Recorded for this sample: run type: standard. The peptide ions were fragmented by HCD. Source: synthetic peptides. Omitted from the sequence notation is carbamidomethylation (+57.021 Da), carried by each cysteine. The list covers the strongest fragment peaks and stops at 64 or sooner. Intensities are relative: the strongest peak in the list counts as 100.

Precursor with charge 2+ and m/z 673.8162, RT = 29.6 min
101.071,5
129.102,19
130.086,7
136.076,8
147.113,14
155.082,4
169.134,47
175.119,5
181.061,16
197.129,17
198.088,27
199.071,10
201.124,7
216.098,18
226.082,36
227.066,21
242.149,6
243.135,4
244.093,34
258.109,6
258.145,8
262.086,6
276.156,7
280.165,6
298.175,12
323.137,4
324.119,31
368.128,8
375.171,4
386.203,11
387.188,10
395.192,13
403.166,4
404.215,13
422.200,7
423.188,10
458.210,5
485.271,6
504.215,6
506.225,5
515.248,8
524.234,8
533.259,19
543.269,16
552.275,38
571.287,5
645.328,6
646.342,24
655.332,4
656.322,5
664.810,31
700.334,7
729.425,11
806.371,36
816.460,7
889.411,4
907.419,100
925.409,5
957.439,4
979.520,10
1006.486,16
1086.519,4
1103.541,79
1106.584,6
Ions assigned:
| m/z | ion |
|---|---|
| 147.113 | y_1+ |
| 276.156 | y_2+ |
| 404.215 | y_3+ |
| 533.259 | y_4+ |
| 646.342 | y_5+ |
| 806.371 | y_6+ |
| 907.419 | y_7+ |
| 1006.486 | y_8+ |
| 1103.541 | y_9+ |
| 552.275 | y_9++ |
| 244.093 | b_2+ |
| 129.102 | y_1-H2O+ |
| 130.086 | y_1-NH3+ |
| 258.145 | y_2-H2O+ |
| 386.203 | y_3-H2O+ |
| 387.188 | y_3-NH3+ |
| 515.248 | y_4-H2O+ |
| 889.411 | y_7-H2O+ |
| 1086.519 | y_9-NH3+ |
| 543.269 | y_9-H2O++ |
| 226.082 | b_2-H2O+ |
| 227.066 | b_2-NH3+ |
| 323.137 | b_3-H2O+ |
| 324.119 | b_3-NH3+ |
| 422.200 | b_4-H2O+ |
| 423.188 | b_4-NH3+ |
| 524.234 | b_5-NH3+ |
| 925.409 | b_8-H2O+ |
| 101.071 | a_1+ |
| 216.098 | a_2+ |
| 664.810 | precursor-H2O++ |
| 169.134 | internal PV-CO |
| 197.129 | internal PV |
| 201.124 | internal VT |
| 243.135 | internal LE |
| 258.109 | internal EQ |
| 262.086 | internal TC |
| 280.165 | internal PVT-H2O |
| 298.175 | internal PVT |
| 375.171 | internal TCL |
| 403.166 | internal CLE |
| 458.210 | internal PVTC |
| 504.215 | internal TCLE |
| 700.334 | internal PVTCLE |
Peptide matches: {"QDPVTCLEQEK": 0.99}
Calculated monoisotopic mass: 1345.6184 Da
Bonds covered: 9 of 10
Neutral mass: 1345.618 Da